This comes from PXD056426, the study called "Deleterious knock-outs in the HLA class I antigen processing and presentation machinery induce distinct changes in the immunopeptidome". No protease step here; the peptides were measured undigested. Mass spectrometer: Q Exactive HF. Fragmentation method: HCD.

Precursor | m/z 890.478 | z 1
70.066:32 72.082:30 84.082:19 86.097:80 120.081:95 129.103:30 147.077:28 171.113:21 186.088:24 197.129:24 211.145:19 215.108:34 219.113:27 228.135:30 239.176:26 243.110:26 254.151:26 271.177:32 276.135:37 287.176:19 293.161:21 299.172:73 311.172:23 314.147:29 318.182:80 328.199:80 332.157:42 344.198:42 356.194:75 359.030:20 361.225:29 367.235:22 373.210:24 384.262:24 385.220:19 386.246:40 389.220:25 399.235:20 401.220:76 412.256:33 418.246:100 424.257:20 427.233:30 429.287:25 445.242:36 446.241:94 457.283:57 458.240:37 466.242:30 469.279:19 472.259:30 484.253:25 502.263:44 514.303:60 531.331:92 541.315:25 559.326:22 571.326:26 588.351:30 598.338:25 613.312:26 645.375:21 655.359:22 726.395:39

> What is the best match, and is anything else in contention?
GLFAGLGGAGA
Match confidence: confident, 99%

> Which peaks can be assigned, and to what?
y2 +GA	147.08
y5 +GGA	332.16
y6 +L	445.24
y7 +G	502.26
b2 +GL	171.11
b3 +F	318.18
b4 +A	389.22
b5 +G	446.24
b6 +L	559.33
b6-H2O	541.32
b7-H2O	598.34
b8-H2O	655.36
b9-H2O	726.40
a4	361.23
a5	418.25
a6	531.33
internal-GGA	186.09
internal-GLG	228.14
internal-GGAG	243.11
internal-FAG	276.14
internal-AGLG	299.17
immonium L/I	86.10
immonium F	120.08

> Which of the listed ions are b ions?
b2, b3, b4, b5 and b6.

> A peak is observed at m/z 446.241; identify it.
Peak at m/z 446.241, assigned b5: the first 5 residues (GLFAG), charge 1+.

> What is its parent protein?
Melanoma-associated antigen D2 (MAGED2, Q9UNF1), residues 582 to 592.

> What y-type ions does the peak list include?
y2, y5, y6 and y7.